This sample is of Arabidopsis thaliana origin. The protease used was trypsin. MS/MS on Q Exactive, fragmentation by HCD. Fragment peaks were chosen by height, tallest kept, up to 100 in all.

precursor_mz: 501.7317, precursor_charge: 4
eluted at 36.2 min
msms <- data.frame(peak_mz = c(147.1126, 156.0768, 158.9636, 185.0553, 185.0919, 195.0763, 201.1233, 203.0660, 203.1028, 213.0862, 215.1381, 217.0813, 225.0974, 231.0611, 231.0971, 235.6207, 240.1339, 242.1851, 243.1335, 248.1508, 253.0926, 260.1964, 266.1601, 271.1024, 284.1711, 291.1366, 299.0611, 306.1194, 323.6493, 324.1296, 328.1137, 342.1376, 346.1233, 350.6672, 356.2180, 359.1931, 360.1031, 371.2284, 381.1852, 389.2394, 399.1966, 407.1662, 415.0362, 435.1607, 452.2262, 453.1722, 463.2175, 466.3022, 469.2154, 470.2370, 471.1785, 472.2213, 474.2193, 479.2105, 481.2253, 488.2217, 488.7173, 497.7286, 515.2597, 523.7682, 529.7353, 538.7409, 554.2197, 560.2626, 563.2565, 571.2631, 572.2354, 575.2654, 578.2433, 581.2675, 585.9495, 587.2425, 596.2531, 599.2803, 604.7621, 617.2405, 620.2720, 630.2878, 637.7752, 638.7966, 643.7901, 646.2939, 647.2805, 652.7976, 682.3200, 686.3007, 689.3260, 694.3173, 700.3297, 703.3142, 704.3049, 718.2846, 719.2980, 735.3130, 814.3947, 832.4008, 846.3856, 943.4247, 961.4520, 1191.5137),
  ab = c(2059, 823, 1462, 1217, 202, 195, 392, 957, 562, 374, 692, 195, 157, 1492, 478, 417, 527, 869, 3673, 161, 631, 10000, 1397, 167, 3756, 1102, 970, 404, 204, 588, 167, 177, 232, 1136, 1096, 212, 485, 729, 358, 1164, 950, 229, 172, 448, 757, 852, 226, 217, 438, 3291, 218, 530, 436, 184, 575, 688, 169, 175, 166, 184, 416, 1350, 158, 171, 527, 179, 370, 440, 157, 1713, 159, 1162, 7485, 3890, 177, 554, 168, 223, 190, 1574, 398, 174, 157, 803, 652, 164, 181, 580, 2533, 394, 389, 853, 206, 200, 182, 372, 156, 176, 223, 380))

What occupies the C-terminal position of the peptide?
Residue: lysine (K).

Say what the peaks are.
y1 at 147.11, a2 at 203.07, int. ET-CO at 203.10, int. ET-H2O at 213.09, int. IT at 215.14, int. TD at 217.08, int. DH-CO at 225.10, b2 at 231.06, int. ET at 231.10, y4++ at 235.62, int. DH at 253.09, y2-H2O at 266.16, y2 at 284.17, y5-H2O++ at 291.14, int. ADH at 324.13, int. ETD-H2O at 328.11, int. ETD at 346.12, y6++ at 350.67, int. KET at 359.19, b3 at 360.10, y3-H2O at 381.19, y3 at 399.20, y4-H2O at 452.23, int. EADH at 453.17, b12+++ at 469.22, y4 at 470.24, b4-NH3 at 471.18, int. KETD at 474.22, b8-H2O++ at 479.21, b8++ at 488.22, b9-H2O++ at 529.74, b9++ at 538.74, y10-NH3++ at 571.26, y5-H2O at 581.27, b10-H2O++ at 587.24, b10++ at 596.25, y5 at 599.28, b5 at 617.24, y16+++ at 630.29, b11-H2O++ at 643.79, b11++ at 652.80, y6-H2O at 682.32, b12-H2O++ at 694.32, y6 at 700.33, b12++ at 703.31, b6 at 718.28, y14-NH3++ at 814.39, b7 at 846.39, b10 at 1191.51

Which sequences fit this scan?
DDEKETKETDITEADHK
How sure: 0.99

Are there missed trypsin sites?
2, C-terminal to K4 and K7.

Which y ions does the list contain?
y1, y2, y3, y4, y5, y6 and y16.

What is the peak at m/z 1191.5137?
The peak at m/z 1191.5137 belongs to b10, i.e. the first 10 residues (DDEKETKETD), charge 1+.